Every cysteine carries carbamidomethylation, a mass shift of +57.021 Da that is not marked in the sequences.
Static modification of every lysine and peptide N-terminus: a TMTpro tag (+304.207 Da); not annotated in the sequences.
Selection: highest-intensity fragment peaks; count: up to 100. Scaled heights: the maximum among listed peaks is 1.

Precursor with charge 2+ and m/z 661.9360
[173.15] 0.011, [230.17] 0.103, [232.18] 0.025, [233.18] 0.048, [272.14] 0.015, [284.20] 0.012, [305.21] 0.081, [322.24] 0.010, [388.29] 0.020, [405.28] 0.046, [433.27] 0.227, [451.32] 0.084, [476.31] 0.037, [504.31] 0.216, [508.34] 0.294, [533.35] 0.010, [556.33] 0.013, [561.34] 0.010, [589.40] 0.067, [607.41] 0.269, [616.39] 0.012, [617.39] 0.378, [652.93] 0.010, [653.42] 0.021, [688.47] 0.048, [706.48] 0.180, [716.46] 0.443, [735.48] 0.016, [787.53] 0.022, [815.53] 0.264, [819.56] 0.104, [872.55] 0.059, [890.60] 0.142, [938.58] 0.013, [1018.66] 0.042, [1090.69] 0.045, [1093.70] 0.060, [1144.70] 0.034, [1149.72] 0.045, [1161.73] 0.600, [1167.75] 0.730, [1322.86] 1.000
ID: QALVVGK
Probability: 0.99
Modifications: only the fixed ones
Formula: C48[13C]14H109N11[15N]4O15
Calculated monoisotopic mass: 1321.8579 Da
Matched intensity: 68%
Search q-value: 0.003
Protein match: Chronophin (Pdxp, Q8VD52)
Organism: Rattus norvegicus
Stretches of unproven order: none
Peak assignments:
* 451.32 = y1
* 508.34 = y2
* 607.41 = y3
* 706.48 = y4
* 819.56 = y5
* 890.60 = y6
* 433.27 = b1
* 504.31 = b2
* 617.39 = b3
* 716.46 = b4
* 815.53 = b5
* 872.55 = b6
* 688.47 = y4-H2O
* 405.28 = a1
* 476.31 = a2
* 589.40 = a3
* 787.53 = a5
* 652.93 = p-H2O^2
* 653.42 = p-NH3^2
* 1322.86 = p
* 284.20 = ALV internal
* 305.21 = whole tag

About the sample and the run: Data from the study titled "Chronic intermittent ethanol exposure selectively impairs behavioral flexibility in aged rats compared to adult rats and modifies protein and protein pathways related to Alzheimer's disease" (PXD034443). The biological source of the sample is Rattus norvegicus. Young adult (8 weeks) and aged (70 weeks) rats received ethanol or water by gavage every other day ten times, then were tested for spatial memory and behavioral flexibility. Hippocampal proteomes and phosphoproteomes were compared between ethanol- and water-treated rats within each age group using TMTpro multiplexing, with one plex per age group fractionated into many runs. Sample conditions: material: hippocampus; time: young adult (8 weeks old at start); tmt mix: ethanol gavage and water gavage rats; fraction: 14. Cleavage enzyme: trypsin. MS/MS acquired on Q Exactive HF.